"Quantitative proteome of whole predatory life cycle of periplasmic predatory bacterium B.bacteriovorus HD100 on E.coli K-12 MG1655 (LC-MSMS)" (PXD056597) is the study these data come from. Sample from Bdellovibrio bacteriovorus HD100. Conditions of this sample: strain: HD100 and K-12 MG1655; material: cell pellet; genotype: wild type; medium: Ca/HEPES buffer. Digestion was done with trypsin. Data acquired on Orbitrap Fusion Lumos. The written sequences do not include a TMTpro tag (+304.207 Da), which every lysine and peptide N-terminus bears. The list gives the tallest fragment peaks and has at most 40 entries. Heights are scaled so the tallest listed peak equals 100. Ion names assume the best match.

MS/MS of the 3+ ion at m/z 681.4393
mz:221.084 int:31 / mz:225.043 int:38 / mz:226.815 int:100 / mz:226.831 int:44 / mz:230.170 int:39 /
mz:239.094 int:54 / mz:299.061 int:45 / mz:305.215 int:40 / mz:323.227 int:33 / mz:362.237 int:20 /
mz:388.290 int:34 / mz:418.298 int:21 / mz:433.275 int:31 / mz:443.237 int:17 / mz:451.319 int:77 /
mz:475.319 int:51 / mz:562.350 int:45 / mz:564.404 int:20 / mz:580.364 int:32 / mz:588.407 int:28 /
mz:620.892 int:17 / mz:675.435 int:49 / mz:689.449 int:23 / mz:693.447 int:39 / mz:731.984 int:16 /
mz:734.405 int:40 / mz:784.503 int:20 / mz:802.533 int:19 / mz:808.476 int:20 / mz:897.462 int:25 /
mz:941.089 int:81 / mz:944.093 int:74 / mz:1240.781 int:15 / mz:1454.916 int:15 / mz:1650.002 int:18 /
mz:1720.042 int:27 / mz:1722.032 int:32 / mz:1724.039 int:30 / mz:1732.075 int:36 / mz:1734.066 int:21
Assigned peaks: 451.32 -> y1, 580.36 -> y2, 693.45 -> y3, 808.48 -> y4, 1240.78 -> y5, 620.89 -> y5 2+, 1454.92 -> y7, 784.50 -> y8 2+, 362.24 -> b1, 475.32 -> b2, 588.41 -> b3, 689.45 -> b4, 802.53 -> b5, 675.44 -> b7 2+, 731.98 -> b8 2+, 562.35 -> y2-H2O, 305.22 -> tag ion
Ranking:
* GLITIKDIEK, 99%
Error: -0.4 ppm
Explained intensity: 37%
Backbone bonds with an ion: 9 of 9
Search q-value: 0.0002
From protein: Inosine-5'-monophosphate dehydrogenase (guaB, Q6MLD1)
Precursor neutral mass: 2041.296 Da